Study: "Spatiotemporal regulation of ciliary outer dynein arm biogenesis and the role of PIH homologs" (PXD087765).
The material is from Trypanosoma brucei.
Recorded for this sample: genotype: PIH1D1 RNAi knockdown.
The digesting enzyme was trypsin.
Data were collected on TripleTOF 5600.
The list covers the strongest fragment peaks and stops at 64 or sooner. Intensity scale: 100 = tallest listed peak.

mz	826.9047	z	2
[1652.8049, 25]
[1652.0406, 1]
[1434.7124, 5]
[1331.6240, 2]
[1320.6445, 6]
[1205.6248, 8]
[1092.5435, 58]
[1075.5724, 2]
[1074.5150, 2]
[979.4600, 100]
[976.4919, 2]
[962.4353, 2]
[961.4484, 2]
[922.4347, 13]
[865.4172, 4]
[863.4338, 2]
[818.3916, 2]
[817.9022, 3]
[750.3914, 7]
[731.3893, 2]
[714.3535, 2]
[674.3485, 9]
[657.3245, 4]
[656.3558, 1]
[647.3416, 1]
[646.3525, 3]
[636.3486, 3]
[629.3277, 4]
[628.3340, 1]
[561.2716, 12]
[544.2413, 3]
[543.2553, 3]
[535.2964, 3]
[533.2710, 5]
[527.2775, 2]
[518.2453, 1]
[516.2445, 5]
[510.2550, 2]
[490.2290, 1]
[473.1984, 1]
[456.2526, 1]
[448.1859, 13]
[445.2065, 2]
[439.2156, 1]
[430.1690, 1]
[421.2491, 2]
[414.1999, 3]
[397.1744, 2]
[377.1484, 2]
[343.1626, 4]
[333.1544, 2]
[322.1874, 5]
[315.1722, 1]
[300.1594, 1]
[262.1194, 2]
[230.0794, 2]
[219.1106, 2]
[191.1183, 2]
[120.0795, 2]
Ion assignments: y9 at 979.4600 | y10 at 1092.5435 | precursor at 1652.8049 | y8 at 922.4347 | b4 at 448.1859 | b5 at 561.2716 | b6 at 674.3485 | y11 at 1205.6248 | y6 at 750.3914 | y12 at 1320.6445 | a5 at 533.2710 | y2 at 322.1874 | y13 at 1434.7124 | b6-17 at 657.3245 | int. NDL at 343.1626 | y7 at 865.4172 | precursor-18^2 at 817.9022 | b5-18 at 543.2553 | y4 at 535.2964 | y5 at 636.3486 | b5-17 at 544.2413 | a6 at 646.3525 | int. FND at 377.1484 | Imm-F at 120.0795 | b13 at 1331.6240 | b7 at 731.3893 | y9-17 at 962.4353 | b2 at 219.1106 | int. ND at 230.0794 | precursor-17^2 at 818.3916 | y3 at 421.2491 | a2 at 191.1183 | int. FN at 262.1194 | y10-18 at 1074.5150 | b7-17 at 714.3535 | b3 at 333.1544 | y9-18 at 961.4484 | b4-18 at 430.1690 | y9^2 at 490.2290 | b6-18 at 656.3558 | int. NDLL at 456.2526
Top candidate: AFNDLLGGDNTNVFR [99%]
Modifications: none; Elemental formula: C72H109N21O24; Calculated mass: 1651.7954 Da; Error: -0.4 ppm; Intensity explained: 91%; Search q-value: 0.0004